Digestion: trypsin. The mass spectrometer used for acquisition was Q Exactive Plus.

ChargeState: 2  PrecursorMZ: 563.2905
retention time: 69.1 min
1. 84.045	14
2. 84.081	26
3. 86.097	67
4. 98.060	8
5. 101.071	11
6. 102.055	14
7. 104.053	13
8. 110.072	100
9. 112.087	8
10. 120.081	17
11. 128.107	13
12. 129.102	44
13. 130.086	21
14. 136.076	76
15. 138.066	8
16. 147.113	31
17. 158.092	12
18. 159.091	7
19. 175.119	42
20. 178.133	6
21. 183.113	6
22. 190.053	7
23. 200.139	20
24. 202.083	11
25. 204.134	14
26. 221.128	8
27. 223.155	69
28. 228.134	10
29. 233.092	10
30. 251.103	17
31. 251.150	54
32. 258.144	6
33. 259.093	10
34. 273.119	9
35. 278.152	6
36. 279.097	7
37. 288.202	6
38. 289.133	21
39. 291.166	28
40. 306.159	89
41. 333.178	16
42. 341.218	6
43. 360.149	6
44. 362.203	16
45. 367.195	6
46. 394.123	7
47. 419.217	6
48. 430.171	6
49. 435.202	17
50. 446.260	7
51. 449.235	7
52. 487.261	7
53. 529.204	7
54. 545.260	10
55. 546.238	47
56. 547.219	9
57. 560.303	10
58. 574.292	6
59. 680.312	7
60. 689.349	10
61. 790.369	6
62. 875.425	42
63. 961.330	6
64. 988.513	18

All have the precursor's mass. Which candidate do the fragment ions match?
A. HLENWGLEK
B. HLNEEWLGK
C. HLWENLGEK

Answer: C

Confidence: near certain
Annotation: 84.045 E-18 immonium; 84.081 K-17 immonium; 86.097 L/I immonium; 102.055 E immonium; 110.072 H immonium; 129.102 y(1)-18; 130.086 y(1)-17; 147.113 y(1); 159.091 W immonium; 223.155 a(2); 251.150 b(2); 258.144 y(2)-18; 333.178 y(3); 419.217 b(3)-18; 430.171 int. WEN; 446.260 y(4); 560.303 y(5); 680.312 b(5); 689.349 y(6); 875.425 y(7); 988.513 y(8)